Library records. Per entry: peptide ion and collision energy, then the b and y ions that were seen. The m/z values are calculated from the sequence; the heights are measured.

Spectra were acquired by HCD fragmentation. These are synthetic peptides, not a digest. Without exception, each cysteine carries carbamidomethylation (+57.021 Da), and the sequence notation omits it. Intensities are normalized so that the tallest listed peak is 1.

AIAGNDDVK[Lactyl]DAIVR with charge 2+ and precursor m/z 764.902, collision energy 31
175.119 = 1.00 y_1
185.128 = 0.81 b_2
256.166 = 0.09 b_3
274.187 = 0.20 y_2
313.187 = 0.02 b_4
387.271 = 0.22 y_3
458.309 = 0.42 y_4
542.257 = 0.03 b_6
573.336 = 0.30 y_5
637.323 = 0.09 y_11^2+
672.841 = 0.02 y_12^2+
677.846 = 0.03 b_13^2+
729.383 = 0.04 y_13^2+
756.352 = 0.05 b_8
773.452 = 0.41 y_6
872.520 = 0.11 y_7
987.547 = 0.30 y_8
1071.495 = 0.02 b_10
1102.574 = 0.52 y_9
1142.532 = 0.08 b_11
1216.617 = 0.10 y_10
1273.638 = 0.46 y_11
1344.675 = 0.49 y_12

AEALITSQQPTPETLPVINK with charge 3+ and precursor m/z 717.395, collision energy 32
147.113 = 0.72 y_1
201.087 = 0.53 b_2
261.156 = 0.17 y_2
272.124 = 1.00 b_3
385.208 = 0.40 b_4
457.271 = 0.02 y_8^2+
498.292 = 0.13 b_5
505.798 = 0.35 y_9^2+
556.322 = 0.26 y_10^2+
570.361 = 0.40 y_5
599.340 = 0.06 b_6
683.445 = 0.03 y_6
686.372 = 0.20 b_7
784.493 = 0.10 y_7
814.430 = 0.06 b_8
913.535 = 0.04 y_8
942.489 = 0.30 b_9
1010.588 = 0.47 y_9
1111.636 = 0.03 y_10
1140.589 = 0.02 b_11
1208.688 = 0.19 y_11
1464.806 = 0.06 y_13
1467.733 = 0.04 b_14

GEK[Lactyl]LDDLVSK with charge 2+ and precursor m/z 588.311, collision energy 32
147.113 = 0.43 y_1
187.071 = 0.35 b_2
234.145 = 0.72 y_2
308.153 = 0.01 b_5^2+
387.187 = 0.96 b_3
446.297 = 0.12 y_4
495.279 = 0.28 y_8^2+
500.271 = 0.05 b_4
561.324 = 0.30 y_5
676.351 = 0.81 y_6
730.325 = 0.01 b_6
789.435 = 1.00 y_7
843.409 = 0.02 b_7
989.551 = 0.56 y_8
1029.510 = 0.01 b_9

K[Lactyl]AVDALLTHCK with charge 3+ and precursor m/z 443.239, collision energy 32
147.113 = 0.67 y_1
243.632 = 0.04 b_4^2+
272.160 = 1.00 b_2
279.150 = 0.03 b_5^2+
371.229 = 0.30 b_3
386.213 = 0.39 y_6^2+
486.256 = 0.17 b_4
528.779 = 0.13 y_9^2+
557.293 = 0.41 b_5
658.334 = 0.04 y_5
670.377 = 0.18 b_6
771.418 = 0.25 y_6
783.461 = 0.02 b_7
1021.568 = 0.01 b_9

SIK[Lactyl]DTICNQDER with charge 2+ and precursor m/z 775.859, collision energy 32
175.119 = 0.63 y_1
201.123 = 0.40 b_2
304.162 = 1.00 y_2
401.239 = 0.74 b_3
419.188 = 0.32 y_3
502.740 = 0.02 b_8^2+
516.266 = 0.12 b_4
547.247 = 0.24 y_4
617.314 = 0.20 b_5
661.290 = 0.60 y_5
688.804 = 0.01 b_11^2+
730.398 = 0.02 b_6
890.429 = 0.01 b_7
1035.452 = 0.01 y_8
1132.530 = 0.01 b_9
1376.600 = 0.01 b_11

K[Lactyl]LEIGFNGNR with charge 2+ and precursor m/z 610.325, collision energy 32
175.119 = 0.23 y_1
289.162 = 0.02 y_2
314.207 = 0.55 b_2
346.183 = 0.08 y_3
443.250 = 0.64 b_3
460.226 = 0.16 y_4
556.334 = 0.04 b_4
607.295 = 0.10 y_5
613.356 = 0.01 b_5
664.316 = 0.86 y_6
777.400 = 0.58 y_7
906.443 = 1.00 y_8
1019.527 = 0.28 y_9
1045.531 = 0.05 b_9